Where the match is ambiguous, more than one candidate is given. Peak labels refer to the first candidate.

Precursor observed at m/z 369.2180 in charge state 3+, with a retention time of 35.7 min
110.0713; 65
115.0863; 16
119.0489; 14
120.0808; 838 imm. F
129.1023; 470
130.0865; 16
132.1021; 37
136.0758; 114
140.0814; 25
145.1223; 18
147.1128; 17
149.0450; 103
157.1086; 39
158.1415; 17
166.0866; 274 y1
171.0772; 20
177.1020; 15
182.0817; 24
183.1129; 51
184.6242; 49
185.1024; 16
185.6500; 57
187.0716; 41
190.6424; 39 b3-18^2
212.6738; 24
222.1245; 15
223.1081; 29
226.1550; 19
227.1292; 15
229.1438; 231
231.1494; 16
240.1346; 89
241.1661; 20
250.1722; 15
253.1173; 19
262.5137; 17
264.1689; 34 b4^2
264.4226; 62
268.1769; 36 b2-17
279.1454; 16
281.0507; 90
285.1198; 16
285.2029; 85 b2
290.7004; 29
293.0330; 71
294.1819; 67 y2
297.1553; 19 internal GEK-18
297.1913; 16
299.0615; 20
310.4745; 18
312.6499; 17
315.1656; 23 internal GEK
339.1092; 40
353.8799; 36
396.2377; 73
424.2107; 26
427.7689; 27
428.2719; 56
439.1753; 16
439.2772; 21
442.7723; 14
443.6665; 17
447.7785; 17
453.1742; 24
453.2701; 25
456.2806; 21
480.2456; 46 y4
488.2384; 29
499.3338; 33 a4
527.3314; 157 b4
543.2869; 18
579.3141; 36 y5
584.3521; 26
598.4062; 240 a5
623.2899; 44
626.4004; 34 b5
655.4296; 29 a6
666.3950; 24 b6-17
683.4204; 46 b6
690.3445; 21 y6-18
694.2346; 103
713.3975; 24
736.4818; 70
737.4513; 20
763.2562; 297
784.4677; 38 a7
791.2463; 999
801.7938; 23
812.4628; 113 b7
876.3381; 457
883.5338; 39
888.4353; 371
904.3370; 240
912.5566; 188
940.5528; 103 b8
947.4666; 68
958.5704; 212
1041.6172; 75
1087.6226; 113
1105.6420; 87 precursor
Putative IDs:
1) RKIEVGEKF, 99%
Elemental formula: C50H84N14O14 | Calculated monoisotopic mass: 1104.6291 Da | Error: +2.7 ppm | Bond coverage: 6 of 8 | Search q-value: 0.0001 | Order taken from the database: R1-K2, I3-E4

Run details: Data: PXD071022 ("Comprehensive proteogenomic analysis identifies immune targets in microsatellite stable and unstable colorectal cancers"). The biological material was derived from Homo sapiens. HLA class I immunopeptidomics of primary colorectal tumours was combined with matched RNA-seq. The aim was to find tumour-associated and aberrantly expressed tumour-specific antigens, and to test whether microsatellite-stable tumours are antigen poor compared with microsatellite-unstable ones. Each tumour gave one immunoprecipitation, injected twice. The sample: material: primary tumor tissue (colon); clinical group: colorectal adenocarcinoma; extract: HLA class I peptides (W6/32 immunoprecipitation). The experiment did not involve protease digestion of the sample. The instrument was Orbitrap Ascend.